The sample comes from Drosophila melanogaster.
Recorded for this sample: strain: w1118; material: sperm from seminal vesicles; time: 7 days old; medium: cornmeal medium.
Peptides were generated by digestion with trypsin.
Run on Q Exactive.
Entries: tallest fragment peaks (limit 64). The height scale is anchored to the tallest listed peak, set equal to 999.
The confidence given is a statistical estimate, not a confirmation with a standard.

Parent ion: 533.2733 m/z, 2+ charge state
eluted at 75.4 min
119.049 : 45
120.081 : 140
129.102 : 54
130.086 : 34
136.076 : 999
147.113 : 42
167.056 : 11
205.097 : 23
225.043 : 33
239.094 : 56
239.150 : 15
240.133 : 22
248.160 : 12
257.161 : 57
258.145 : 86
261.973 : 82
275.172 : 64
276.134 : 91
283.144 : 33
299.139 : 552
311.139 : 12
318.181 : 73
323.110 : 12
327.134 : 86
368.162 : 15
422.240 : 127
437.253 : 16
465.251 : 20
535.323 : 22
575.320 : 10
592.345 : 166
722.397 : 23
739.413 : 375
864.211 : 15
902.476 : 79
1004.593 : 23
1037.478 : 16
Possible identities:
- YYFGLFQK	0.99
Error: -1.0 ppm; From protein: Dynein, axonemal, heavy chain 3, isoform D (Dnah3, Q9VZ77)
Ions assigned: 147.113 = y1 +K, 275.172 = y2 +Q, 422.240 = y3 +F, 535.323 = y4 +L, 592.345 = y5 +G, 739.413 = y6 +F, 902.476 = y7 +Y, 327.134 = b2 +YY, 129.102 = y1-H2O, 130.086 = y1-NH3, 257.161 = y2-H2O, 258.145 = y2-NH3, 575.320 = y5-NH3, 299.139 = a2, 205.097 = int. FG, 276.134 = int. FQ, 283.144 = int. YF-CO, 311.139 = int. YF, 318.181 = int. FGL, 368.162 = int. YFG, 465.251 = int. FGLF, 120.081 = imm. F, 136.076 = imm. Y